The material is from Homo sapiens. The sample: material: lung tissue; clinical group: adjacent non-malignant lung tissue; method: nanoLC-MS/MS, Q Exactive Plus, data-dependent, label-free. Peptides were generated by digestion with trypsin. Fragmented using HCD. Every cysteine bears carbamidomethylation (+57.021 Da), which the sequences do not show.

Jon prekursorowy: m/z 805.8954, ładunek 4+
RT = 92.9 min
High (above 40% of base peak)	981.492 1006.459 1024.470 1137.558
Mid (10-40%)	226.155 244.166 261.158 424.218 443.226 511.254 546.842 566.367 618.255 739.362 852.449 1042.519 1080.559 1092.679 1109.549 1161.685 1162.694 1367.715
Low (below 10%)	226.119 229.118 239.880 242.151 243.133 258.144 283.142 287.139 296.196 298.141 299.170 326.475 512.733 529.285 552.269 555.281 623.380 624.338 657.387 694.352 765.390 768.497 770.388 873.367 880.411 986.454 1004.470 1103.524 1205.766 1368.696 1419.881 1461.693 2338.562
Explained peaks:
261.158 y2
424.218 y3
511.254 y4
624.338 y5
739.362 y6
852.449 y7
981.492 y8
1080.559 y9
1367.715 y12
1042.519 y19++
694.352 b6
765.390 b7
880.411 b8
1024.470 b10
512.733 b10++
1137.558 b11
1006.459 b10-H2O
229.118 int. VE
243.133 int. EL
258.144 int. SGI
618.255 int. PGN(+0.98)SFN
Peptide: LSHNELADSGIPGN(+0.98)SFNVSSLVELDLSYNK
P(correct): 45%
Could also be: LSHNELADSGIPGNSFN(+0.98)VSSLVELDLSYNK, probability 40%
Positional isomers that this scan does not fully resolve.
Source protein: Lumican (LUM, P51884)
Residues: 236-265